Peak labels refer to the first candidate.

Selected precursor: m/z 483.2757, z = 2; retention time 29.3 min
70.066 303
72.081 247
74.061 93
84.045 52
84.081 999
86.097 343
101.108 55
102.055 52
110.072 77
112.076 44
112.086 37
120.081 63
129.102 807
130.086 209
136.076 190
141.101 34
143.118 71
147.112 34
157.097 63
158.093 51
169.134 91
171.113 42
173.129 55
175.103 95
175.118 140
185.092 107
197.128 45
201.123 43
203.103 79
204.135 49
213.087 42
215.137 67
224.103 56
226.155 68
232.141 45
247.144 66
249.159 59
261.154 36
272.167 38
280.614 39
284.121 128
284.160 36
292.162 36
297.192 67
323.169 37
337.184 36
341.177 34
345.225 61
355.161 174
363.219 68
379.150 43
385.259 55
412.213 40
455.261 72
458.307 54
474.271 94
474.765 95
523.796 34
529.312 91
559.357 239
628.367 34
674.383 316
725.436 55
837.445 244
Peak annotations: y1 = 175.12; y2 = 232.14; y3 = 345.23; y4 = 458.31; y5 = 559.36; y6 = 674.38; y7 = 837.45; b2 = 292.16; y1-17 = 158.09; a1 = 101.11; precursor-18(2+) = 474.27; precursor-17(2+) = 474.77; immonium T = 74.06; immonium K-17 = 84.08; immonium L/I = 86.10; immonium R-17 = 112.09; immonium Y = 136.08
Peptide: KYDTILGR
Confidence: secure
PTMs: none | Molecular formula: C43H72N12O13 | Precursor error: +2.8 ppm | Intensity explained: 43% | Bonds covered: 7 of 7 | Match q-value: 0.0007 | From protein: Type I glyceraldehyde-3-phosphate dehydrogenase (gap, A0ABY6I3E6) | Protein's organism: Streptomyces peucetius | Precursor neutral mass: 964.537 Da | Residues whose order the peaks leave open: none

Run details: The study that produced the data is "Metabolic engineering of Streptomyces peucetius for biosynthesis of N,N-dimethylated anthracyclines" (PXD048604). Sample source (organism): Streptomyces peucetius subsp. caesius. Digest: trypsin. Fragmentation: HCD; instrument: Q Exactive HF.